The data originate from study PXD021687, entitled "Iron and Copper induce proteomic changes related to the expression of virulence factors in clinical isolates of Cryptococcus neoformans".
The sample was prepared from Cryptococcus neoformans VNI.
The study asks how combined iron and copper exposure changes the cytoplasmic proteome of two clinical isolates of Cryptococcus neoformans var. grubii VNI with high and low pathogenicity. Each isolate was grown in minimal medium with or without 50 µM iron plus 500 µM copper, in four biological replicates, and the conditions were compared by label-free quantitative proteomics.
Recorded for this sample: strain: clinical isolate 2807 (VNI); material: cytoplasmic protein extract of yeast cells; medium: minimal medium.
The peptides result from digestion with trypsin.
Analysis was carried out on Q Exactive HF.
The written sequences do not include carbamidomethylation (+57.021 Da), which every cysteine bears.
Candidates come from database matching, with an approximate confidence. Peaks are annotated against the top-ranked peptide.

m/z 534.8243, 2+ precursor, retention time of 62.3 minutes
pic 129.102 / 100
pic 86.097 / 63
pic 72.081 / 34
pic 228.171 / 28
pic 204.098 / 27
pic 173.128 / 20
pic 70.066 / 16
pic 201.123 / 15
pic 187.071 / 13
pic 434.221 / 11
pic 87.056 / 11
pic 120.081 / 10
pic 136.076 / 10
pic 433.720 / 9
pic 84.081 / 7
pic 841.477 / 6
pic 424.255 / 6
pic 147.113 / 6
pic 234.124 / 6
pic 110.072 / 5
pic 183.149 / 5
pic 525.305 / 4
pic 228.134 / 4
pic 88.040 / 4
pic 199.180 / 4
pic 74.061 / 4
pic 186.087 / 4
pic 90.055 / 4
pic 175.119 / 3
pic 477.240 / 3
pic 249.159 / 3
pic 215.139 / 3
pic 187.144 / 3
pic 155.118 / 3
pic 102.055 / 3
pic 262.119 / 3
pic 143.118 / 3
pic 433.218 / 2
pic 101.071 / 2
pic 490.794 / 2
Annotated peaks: 90.055 [y1 +A], 204.098 [y2 +N], 841.477 [y9], 228.171 [b2 +VK], 186.087 [y2-H2O], 187.071 [y2-NH3], 187.144 [IT-CO internal], 215.139 [IT internal], 228.134 [LN internal], 424.255 [PGVGI internal], 525.305 [PGVGIT internal], 70.066 [immonium P], 72.081 [immonium V], 74.061 [immonium T], 84.081 [immonium K-NH3], 86.097 [immonium L/I], 87.056 [immonium N]
Sequences that fit:
1) VKPGVGITLNA 45%
2) other 55%
Neutral mass: 1067.634 Da